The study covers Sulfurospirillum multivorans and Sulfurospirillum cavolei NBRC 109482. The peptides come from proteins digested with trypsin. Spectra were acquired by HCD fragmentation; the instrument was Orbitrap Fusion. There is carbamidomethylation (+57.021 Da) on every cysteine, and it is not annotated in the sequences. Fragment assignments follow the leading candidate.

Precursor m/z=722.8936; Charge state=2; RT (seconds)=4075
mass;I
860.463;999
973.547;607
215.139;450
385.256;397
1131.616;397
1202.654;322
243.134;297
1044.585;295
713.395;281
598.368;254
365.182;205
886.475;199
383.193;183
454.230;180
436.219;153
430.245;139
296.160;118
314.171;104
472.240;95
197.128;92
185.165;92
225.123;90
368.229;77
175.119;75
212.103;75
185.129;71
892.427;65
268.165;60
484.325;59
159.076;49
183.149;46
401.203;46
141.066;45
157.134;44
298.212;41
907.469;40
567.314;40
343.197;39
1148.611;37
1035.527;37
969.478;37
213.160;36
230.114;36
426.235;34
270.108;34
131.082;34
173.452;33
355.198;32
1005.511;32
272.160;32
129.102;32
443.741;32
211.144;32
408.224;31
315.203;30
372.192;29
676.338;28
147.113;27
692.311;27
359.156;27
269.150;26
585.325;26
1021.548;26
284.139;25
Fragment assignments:
175.119  y1 +R
385.256  y3 +PI
484.325  y4 +V
598.368  y5 +N
713.395  y6 +D
860.463  y7 +F
973.547  y8 +I
1044.585  y9 +A
1131.616  y10 +S
1202.654  y11 +A
243.134  b2 +EL
314.171  b3 +A
401.203  b4 +S
472.240  b5 +A
585.325  b6 +I
368.229  y3-NH3
225.123  b2-H2O
296.160  b3-H2O
383.193  b4-H2O
454.230  b5-H2O
567.314  b6-H2O
215.139  a2
131.082  int. AS-CO
141.066  int. AS-H2O
157.134  int. LA-CO
159.076  int. AS
183.149  int. PI-CO
185.129  int. LA
197.128  int. VP
211.144  int. PI
212.103  int. ASA-H2O
230.114  int. ASA
272.160  int. LAS
343.197  int. LASA
Putative peptide: ELASAIFDNVPIR (prob. 0.99)
Modified residues: none
Explained intensity: 78%
Cleavages seen: 10 of 12
Observed mass: 1443.773 Da